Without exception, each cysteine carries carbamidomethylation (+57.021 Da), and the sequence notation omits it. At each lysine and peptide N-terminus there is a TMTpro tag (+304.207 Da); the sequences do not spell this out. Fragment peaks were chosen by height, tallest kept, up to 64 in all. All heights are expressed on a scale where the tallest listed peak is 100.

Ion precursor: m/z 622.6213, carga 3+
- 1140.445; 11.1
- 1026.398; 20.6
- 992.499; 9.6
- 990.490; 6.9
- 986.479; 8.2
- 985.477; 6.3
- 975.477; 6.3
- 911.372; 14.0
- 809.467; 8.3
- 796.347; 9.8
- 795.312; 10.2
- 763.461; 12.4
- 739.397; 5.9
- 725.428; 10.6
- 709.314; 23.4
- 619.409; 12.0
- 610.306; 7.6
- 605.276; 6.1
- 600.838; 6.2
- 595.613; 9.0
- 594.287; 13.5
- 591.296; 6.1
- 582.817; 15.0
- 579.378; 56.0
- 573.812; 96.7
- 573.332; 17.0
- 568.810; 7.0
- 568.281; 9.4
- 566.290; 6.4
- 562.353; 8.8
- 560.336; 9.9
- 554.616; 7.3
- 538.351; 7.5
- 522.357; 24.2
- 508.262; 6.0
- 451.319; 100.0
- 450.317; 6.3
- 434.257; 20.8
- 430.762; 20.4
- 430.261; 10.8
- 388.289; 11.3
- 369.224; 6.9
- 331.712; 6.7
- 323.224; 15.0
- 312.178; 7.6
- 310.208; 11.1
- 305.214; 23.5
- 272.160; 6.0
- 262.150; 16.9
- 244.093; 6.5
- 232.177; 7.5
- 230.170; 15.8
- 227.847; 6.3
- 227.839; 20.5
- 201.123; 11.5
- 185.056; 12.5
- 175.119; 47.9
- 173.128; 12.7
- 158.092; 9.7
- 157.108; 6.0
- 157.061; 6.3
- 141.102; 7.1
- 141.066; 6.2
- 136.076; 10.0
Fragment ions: y1 (451.319); y2 (522.357); y3 (579.378); b1 (434.257); b2 (594.287); b3 (709.314); b4 (796.347); b5 (911.372); b6 (1026.398); b7 (1140.445); y3-NH3 (562.353); a2 (566.290); intact tag (305.214)
Likeliest peptide: ECDSDDNM[+15.9949]GAK
Estimated confidence: 99%
Also possible: -
Modified residues: oxidation on M8
Calculated monoisotopic mass: 1864.8428 Da
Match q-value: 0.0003
Species: Homo sapiens
Measured neutral mass: 1864.842 Da

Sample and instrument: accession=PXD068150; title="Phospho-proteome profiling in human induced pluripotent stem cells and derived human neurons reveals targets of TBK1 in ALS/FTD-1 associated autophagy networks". The sample originates from Homo sapiens. Sample conditions: method: TMTpro 18-plex, Orbitrap HCD MS2. Digestion was done with trypsin. Fragment ions were generated by HCD.